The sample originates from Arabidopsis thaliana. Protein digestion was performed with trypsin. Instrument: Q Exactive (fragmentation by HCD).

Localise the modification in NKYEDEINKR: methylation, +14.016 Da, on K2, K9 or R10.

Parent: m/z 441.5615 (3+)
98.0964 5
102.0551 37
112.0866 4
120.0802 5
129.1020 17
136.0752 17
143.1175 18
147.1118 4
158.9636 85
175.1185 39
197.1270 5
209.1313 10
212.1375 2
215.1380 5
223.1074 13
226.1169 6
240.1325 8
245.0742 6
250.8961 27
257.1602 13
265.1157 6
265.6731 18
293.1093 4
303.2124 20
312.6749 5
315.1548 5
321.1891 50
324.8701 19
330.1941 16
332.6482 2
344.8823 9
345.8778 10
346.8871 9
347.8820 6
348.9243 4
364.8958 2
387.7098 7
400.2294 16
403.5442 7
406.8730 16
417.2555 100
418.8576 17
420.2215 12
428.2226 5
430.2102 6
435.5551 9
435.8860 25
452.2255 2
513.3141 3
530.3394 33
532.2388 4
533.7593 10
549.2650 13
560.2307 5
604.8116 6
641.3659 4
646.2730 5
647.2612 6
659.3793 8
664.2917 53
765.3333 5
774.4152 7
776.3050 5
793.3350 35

y3+ at 417.2555, b5+ at 664.2917 and b6+ at 793.3350 can be explained by K2 but not by K9. Evidence: y1+ at 175.1185, y3+ at 417.2555 and b5+ at 664.2917. Fits K2. Does not fit R10. With the modification at K2, the peptide reads NK[+14.0157]YEDEINKR.

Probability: 90%
Fragment assignments: 175.1185 -> y1+ | 303.2124 -> y2+ | 417.2555 -> y3+ | 209.1313 -> y3++ | 530.3394 -> y4+ | 265.6731 -> y4++ | 659.3793 -> y5+ | 330.1941 -> y5++ | 774.4152 -> y6+ | 387.7098 -> y6++ | 452.2255 -> y7++ | 533.7593 -> y8++ | 604.8116 -> y9++ | 403.5442 -> y9+++ | 257.1602 -> b2+ | 420.2215 -> b3+ | 549.2650 -> b4+ | 664.2917 -> b5+ | 332.6482 -> b5++ | 793.3350 -> b6+ | 400.2294 -> y3-NH3+ | 513.3141 -> y4-NH3+ | 641.3659 -> y5-H2O+ | 321.1891 -> y5-H2O++ | 240.1325 -> b2-NH3+ | 120.0802 -> b2-H2O++ | 532.2388 -> b4-NH3+ | 647.2612 -> b5-NH3+ | 776.3050 -> b6-NH3+ | 765.3333 -> a6+ | 435.5551 -> prec-H2O+++ | 435.8860 -> prec-NH3+++ | 245.0742 -> internal ED | 102.0551 -> Imm-E | 112.0866 -> Imm-R-NH3 | 136.0752 -> Imm-Y